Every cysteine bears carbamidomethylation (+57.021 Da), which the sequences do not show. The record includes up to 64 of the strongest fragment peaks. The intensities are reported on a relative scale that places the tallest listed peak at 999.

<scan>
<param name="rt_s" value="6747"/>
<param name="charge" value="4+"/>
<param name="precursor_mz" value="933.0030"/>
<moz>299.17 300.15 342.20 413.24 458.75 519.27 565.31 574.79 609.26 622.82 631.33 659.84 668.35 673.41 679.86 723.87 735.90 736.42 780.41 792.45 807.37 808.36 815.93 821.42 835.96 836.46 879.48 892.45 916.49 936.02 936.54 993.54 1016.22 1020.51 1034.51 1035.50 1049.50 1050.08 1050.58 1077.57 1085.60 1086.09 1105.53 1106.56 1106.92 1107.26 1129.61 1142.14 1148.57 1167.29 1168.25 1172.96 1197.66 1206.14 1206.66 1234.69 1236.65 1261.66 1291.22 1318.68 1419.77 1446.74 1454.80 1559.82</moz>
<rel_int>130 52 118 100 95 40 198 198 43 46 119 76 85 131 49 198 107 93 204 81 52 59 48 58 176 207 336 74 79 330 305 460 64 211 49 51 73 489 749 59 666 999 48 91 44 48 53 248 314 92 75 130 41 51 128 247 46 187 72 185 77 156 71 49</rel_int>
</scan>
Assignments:
- 299.17: QLG internal
- 342.20: b3
- 413.24: b4
- 458.75: y7++
- 565.31: y9++
- 574.79: b11++
- 622.82: y10++
- 631.33: b12++
- 659.84: b13++
- 673.41: y5
- 723.87: b14++
- 735.90: y12++
- 780.41: b15++
- 792.45: y13++
- 815.93: b16++
- 821.42: b8
- 835.96: y14++
- 836.46: y14++ isotope
- 879.48: y15++
- 892.45: b9
- 916.49: y7
- 936.02: y16++
- 993.54: y17++
- 1020.51: b10
- 1050.08: y18++
- 1050.58: y18++ isotope
- 1085.60: y19++
- 1086.09: y19++ isotope
- 1129.61: y9
- 1142.14: y20++
- 1148.57: b11
- 1172.96: y32+++
- 1197.66: y21-NH3++
- 1234.69: y22++
- 1261.66: b12
- 1291.22: y23++
- 1318.68: b13
- 1446.74: b14
- 1454.80: y26++
- 1559.82: b15
Likeliest peptide: LVEAAEAHAQQLGQLALN[Deamidated]LSSIILDVNQDRLTQR
Chance of being right: 99%
Calculated monoisotopic mass: 3727.9857 Da
Mass error: -0.8 ppm
Explained intensity: 83%
Species: Homo sapiens
Neutral mass: 3727.983 Da
Residues the ladder does not order: L1-V2, A5-H8, V26-N27, Q28-D29, R30-R34

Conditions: Species: Homo sapiens. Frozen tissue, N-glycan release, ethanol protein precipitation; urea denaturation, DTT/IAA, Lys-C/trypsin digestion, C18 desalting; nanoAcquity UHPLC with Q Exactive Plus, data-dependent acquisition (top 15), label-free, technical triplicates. Sample details: material: lung tissue; clinical group: adjacent non-malignant lung tissue; method: nanoLC-MS/MS, Q Exactive Plus, data-dependent, label-free. The digesting enzyme was trypsin. MS2 fragmentation method: HCD.